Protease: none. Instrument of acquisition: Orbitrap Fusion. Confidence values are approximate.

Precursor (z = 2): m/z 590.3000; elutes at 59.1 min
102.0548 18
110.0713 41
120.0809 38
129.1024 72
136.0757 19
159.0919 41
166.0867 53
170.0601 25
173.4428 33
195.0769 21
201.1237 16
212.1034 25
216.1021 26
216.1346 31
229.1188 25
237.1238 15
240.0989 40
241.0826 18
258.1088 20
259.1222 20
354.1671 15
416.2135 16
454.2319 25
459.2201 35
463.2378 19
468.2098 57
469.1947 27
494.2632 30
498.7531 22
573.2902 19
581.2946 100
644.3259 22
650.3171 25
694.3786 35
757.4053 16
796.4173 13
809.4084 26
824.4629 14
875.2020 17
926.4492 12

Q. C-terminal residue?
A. Phenylalanine, i.e. F.

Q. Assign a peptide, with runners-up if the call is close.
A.
  QELDLSKEAF: 0.99

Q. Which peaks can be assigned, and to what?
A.
102.0548 → immonium E
120.0809 → immonium F
166.0867 → y1
201.1237 → internal LS
216.1346 → internal SK
229.1188 → internal LD
237.1238 → y2
240.0989 → b2-H2O
241.0826 → b2-NH3
258.1088 → b2
354.1671 → b3-NH3
416.2135 → internal SKEA
463.2378 → b8-H2O 2+
468.2098 → b4-H2O
469.1947 → b4-NH3
494.2632 → y4
498.7531 → b9-H2O 2+
581.2946 → y5
694.3786 → y6
796.4173 → b7-H2O
809.4084 → y7
926.4492 → b8-NH3

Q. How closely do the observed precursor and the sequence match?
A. The error is +3.0 ppm, given a calculated m/z of 590.2982.

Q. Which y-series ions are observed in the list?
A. y1, y2, y4, y5, y6 and y7.

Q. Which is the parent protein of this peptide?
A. Type II inositol 1,4,5-trisphosphate 5-phosphatase (INPP5B, P32019), residues 382 to 391.